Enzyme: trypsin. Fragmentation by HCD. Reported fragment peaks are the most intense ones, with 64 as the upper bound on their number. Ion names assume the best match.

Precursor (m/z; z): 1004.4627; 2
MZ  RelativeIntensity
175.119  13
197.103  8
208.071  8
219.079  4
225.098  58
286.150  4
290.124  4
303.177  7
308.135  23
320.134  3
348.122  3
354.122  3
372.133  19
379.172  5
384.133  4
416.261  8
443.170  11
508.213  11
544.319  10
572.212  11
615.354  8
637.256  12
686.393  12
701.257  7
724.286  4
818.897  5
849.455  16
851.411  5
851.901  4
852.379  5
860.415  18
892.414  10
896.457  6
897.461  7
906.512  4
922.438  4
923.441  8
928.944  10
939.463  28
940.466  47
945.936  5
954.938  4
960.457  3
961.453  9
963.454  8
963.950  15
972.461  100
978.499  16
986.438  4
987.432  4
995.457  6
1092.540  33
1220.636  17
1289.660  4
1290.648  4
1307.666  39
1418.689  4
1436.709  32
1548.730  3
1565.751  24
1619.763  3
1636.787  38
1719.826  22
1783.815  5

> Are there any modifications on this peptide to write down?
Yes, the peptide bears oxidation on M3.

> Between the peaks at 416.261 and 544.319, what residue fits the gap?
Delta = 128.058; match: glutamine (Q) (residue mass 128.059).

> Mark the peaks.
972.461 -> parent-CH4SO++; 225.098 -> b2; 1307.666 -> y11; 1636.787 -> y14; 1092.540 -> y9; 1436.709 -> y12; 1565.751 -> y13; 308.135 -> b3-CH4SO; 1719.826 -> y15-CH4SO; 372.133 -> b3; 860.415 -> y15-CH4SO++; 1220.636 -> y10; 849.455 -> y7; 978.499 -> y8; 175.119 -> y1; 686.393 -> y6; 637.256 -> b6-CH4SO; 443.170 -> b4; 572.212 -> b5; 508.213 -> b5-CH4SO; 892.414 -> y15++; 544.319 -> y4; 197.103 -> a2; 416.261 -> y3; 615.354 -> y5; 303.177 -> y2; 701.257 -> b6; 995.457 -> parent-H2O++; 852.379 -> b8-CH4SO; 379.172 -> b4-CH4SO; 818.897 -> y14++; 1783.815 -> y15; 1418.689 -> y12-H2O; 219.079 -> internal M[+15.9949]A; 1290.648 -> y11-NH3; 1289.660 -> y11-H2O; 724.286 -> b13-NH3++; 286.150 -> y2-NH3; 354.122 -> b3-H2O; 348.122 -> internal M[+15.9949]AE; 1619.763 -> y14-NH3; 1548.730 -> y13-NH3

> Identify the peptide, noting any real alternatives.
SHM[+15.9949]AEESKNEYAAQLQR
Assignment confidence: 0.99

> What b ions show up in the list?
b2, b3, b4, b5 and b6.